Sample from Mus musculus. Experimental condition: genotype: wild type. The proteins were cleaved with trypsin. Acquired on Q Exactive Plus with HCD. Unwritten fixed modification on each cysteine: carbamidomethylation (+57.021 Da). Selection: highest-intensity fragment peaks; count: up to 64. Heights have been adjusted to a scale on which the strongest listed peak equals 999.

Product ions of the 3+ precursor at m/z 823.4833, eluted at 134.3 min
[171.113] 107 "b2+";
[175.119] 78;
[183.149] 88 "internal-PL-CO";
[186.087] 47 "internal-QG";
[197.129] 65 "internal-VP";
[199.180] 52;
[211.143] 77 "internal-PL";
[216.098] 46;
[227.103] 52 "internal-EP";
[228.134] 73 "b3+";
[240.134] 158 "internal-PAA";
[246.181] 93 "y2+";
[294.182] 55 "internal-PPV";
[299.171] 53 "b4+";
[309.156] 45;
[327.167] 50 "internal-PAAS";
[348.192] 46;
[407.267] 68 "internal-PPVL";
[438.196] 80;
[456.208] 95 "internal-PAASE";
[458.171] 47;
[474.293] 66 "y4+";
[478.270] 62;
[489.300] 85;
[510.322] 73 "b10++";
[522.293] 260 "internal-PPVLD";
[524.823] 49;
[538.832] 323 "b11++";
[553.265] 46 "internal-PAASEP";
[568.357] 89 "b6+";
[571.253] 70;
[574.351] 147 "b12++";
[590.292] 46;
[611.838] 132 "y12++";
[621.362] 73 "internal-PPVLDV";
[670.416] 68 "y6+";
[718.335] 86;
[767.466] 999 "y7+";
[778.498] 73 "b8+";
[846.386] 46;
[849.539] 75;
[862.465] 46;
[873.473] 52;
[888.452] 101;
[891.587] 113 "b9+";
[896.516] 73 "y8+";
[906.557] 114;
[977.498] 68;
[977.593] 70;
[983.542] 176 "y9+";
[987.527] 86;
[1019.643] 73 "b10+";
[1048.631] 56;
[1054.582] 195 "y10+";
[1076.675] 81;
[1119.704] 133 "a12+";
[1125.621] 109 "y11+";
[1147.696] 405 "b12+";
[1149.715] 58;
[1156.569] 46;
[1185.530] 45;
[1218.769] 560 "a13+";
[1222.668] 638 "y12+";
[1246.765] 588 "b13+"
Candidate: VAGALRPLLQGAVPAASEPPVLDVK [0.99]
Elemental formula: C112H190N30O32
Theoretical neutral mass: 2467.4162 Da
Mass error: +4.8 ppm
Matched intensity: 79%
Cleavages seen: 18 of 24
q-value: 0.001
Protein match: Cytochrome b-c1 complex subunit Rieske, mitochondrial (Uqcrfs1, Q9CR68)
Species: Mus musculus
Cleavage: one end was not made by the enzyme
Stretches of unproven order: V1-A2, L5-R6, P7-L8, P20-V21, L22-D23, V24-K25